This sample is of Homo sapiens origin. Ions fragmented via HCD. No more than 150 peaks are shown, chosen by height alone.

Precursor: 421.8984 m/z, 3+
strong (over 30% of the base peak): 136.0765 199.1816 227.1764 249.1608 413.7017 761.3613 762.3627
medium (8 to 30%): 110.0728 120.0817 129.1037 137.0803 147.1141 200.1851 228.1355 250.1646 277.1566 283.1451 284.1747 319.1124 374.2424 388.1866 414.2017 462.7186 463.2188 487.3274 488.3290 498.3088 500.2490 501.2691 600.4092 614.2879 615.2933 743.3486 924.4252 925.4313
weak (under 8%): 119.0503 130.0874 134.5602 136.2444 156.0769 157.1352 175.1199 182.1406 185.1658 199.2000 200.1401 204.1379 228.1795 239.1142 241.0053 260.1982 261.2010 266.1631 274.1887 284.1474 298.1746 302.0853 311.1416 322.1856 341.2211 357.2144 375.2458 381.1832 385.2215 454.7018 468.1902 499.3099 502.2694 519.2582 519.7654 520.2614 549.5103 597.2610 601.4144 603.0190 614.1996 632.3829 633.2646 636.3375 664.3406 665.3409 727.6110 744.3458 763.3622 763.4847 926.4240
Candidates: {"LLLYFNDTHK": 0.99}
Mods: none; Calculated mass: 1262.6659 Da; Precursor error: +5.9 ppm; Bond coverage: 8 of 9; Taxon: Homo sapiens; Precursor neutral mass: 1262.673 Da; Order not fixed by the main ion series: none
Fragment ions:
y1	147.11
y2	284.17
y3	385.22
y4	500.25
y5	614.29
y6	761.36
y6(2+)	381.18
y7	924.43
y7(2+)	462.72
y8(2+)	519.26
b2	227.18
y1-H2O	129.10
y1-NH3	130.09
y2-H2O	266.16
y5-NH3	597.26
y6-H2O	743.35
b5-H2O	632.38
a2	199.18
internal TH	239.11
internal LY-CO	249.16
internal LY	277.16
internal YF-CO	283.15
internal YF	311.14
imm H	110.07
imm F	120.08
imm Y	136.08
imm Y iso1	137.08
a2 iso1	200.19
b2 iso1	228.18
internal LY-CO iso1	250.16
internal YF-CO iso1	284.15
y7(2+) iso1	463.22
y5 iso1	615.29
y6-H2O iso1	744.35
y6 iso1	762.36
y6 iso2	763.36
y7 iso1	925.43